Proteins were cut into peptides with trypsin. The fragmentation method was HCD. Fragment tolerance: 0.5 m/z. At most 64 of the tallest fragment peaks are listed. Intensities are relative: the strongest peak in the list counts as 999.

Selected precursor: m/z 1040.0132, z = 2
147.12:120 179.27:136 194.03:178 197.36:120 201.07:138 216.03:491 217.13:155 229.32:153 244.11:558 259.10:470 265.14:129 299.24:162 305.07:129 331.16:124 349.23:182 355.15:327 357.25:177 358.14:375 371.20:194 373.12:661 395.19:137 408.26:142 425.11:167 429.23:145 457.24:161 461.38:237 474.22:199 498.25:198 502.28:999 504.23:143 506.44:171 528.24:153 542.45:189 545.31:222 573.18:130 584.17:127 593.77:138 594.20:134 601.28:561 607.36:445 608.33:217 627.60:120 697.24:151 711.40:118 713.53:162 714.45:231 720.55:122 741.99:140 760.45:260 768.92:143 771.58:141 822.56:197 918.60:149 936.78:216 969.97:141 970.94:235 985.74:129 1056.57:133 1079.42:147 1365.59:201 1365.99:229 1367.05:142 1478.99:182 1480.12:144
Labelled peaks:
y1: 147.12
y4: 506.44
y5: 607.36
y6: 720.55
y8: 936.78
y12: 1365.99
y13: 1478.99
b2: 244.11
b3: 373.12
b4: 502.28
b5: 601.28
b6: 714.45
b3-H2O: 355.15
a2: 216.03
a4: 474.22
a5: 573.18
y16 2+ or y8-H2O: 918.60
y5 iso1: 608.33
y12 iso1: 1367.05
y13 iso1: 1480.12
Sequences that fit:
#1 [Carbamidomethyl]-DAEEVISQTIDTITDMIK, 0.65
#2 D[Carbamidomethyl]AEEVISQTIDTITDMIK, 0.10
The site of the modification is ambiguous.